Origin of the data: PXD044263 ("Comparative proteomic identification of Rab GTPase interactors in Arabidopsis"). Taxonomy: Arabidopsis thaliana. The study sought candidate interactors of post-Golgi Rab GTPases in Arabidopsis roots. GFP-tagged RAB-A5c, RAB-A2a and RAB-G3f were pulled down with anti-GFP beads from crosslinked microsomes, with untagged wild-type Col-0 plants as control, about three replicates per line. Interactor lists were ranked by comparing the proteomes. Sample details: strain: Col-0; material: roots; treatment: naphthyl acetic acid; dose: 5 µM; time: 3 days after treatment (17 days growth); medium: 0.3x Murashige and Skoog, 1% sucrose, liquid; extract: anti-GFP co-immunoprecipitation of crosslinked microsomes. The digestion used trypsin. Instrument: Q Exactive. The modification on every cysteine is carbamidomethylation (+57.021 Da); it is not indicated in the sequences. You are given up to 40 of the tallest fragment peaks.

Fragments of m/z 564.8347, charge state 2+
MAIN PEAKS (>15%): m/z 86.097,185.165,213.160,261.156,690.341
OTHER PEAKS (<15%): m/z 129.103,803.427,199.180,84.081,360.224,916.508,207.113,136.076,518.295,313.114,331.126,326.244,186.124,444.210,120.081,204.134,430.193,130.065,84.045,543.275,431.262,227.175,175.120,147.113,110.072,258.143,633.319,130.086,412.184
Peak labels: none made
Peptide call: not identified
Precursor neutral mass: 1127.655 Da